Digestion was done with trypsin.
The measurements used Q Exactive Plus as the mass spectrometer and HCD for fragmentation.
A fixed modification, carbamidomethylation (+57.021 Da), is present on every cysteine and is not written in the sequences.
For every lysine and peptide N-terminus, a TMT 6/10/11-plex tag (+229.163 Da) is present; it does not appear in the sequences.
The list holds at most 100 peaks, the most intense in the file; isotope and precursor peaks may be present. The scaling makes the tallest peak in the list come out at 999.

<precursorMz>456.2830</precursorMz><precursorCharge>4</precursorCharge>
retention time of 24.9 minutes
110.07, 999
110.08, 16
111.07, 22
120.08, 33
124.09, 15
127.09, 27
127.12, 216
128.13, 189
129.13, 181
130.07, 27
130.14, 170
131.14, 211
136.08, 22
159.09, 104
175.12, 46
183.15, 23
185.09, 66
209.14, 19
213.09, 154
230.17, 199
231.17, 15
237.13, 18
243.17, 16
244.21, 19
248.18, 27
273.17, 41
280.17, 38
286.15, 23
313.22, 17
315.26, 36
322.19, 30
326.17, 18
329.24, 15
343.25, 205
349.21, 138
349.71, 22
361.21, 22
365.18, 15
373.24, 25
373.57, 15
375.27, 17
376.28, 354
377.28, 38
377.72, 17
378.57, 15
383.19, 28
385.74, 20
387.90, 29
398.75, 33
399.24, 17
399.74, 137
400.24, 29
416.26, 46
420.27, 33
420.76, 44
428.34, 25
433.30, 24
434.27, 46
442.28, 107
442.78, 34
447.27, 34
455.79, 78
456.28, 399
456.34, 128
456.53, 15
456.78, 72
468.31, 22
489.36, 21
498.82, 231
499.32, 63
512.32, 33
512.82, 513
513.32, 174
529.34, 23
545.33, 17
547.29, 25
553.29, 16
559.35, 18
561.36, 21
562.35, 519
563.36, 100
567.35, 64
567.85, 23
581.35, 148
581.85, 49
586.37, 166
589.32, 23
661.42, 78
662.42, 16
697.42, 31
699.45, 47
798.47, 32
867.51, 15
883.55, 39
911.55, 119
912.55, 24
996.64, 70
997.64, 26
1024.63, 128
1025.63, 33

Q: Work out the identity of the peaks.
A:
ion	m/z
immonium H	110.07
immonium H isotope	111.07
reporter ion	127.12
reporter ion	128.13
reporter ion	129.13
reporter ion	130.14
reporter ion	131.14
immonium W	159.09
int PD-CO	185.09
int HV-CO	209.14
int PD	213.09
tag ion	230.17
tag ion isotope	231.17
int HV	237.13
b2^2+	243.17
y2-NH3^2+	273.17
b1	329.24
b4^2+	349.21
b4^2+ isotope	349.71
y1	376.28
y1 isotope	377.28
b8^3+	387.90
b5^2+	399.74
b5^2+ isotope	400.24
b6-H2O^2+	447.27
b2-NH3	468.31
b7^2+	512.82
b7^2+ isotope	513.32
y2-NH3	545.33
y2	562.35
y2 isotope	563.36
b8^2+	581.35
b8^2+ isotope	581.85
y3	661.42
y3 isotope	662.42
b4	697.42
b5	798.47
a6	883.55
b6	911.55
b6 isotope	912.55
a7	996.64
a7 isotope	997.64
b7	1024.63
b7 isotope	1025.63

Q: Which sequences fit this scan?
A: VRPDTIIHVWK - secure, 99%

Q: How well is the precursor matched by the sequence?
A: By calculation the m/z is 456.2830, which means an error of -0.1 ppm.

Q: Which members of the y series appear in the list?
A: y1, y2 and y3.

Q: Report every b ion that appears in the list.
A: b1, b2, b4, b5, b6, b7 and b8.

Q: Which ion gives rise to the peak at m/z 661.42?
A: The signal at m/z 661.42 is annotated y3: the last 3 residues (VWK), charge 1+.